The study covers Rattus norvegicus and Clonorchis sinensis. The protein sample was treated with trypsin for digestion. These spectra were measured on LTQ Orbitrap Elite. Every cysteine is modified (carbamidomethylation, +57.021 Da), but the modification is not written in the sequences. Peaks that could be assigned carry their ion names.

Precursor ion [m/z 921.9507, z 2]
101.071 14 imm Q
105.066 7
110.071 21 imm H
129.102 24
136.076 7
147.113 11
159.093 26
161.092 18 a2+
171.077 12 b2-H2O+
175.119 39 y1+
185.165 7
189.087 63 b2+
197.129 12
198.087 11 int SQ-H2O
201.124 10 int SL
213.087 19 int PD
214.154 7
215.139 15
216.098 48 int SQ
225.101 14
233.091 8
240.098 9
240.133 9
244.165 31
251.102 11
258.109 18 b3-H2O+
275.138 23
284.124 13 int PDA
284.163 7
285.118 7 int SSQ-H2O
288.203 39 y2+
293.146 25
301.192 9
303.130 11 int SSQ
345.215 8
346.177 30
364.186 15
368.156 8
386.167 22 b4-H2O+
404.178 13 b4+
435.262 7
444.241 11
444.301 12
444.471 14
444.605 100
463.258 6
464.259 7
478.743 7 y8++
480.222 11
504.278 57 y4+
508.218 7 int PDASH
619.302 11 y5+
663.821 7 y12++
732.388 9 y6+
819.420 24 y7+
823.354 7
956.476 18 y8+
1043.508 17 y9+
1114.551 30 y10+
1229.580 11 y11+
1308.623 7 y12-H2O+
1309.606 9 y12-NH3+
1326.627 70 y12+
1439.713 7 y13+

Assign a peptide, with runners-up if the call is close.
TSSQLPDASHSLDSELR
Estimated probability: 99%
Other contenders: nothing close

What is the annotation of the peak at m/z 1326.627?
What appears at m/z 1326.627 is y12+, namely the last 12 residues (PDASHSLDSELR), charge 1+.

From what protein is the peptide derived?
Four and a half LIM domains protein 2 (CSKR_101671, A0A8T1M4X0, Clonorchis sinensis), residues 138 to 154; number of other genes with the same peptide: 1.

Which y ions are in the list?
y1, y2, y4, y5, y6, y7, y8, y9, y10, y11, y12 and y13.

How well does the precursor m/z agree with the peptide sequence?
The error is +6.1 ppm relative to the theoretical m/z of 921.9450.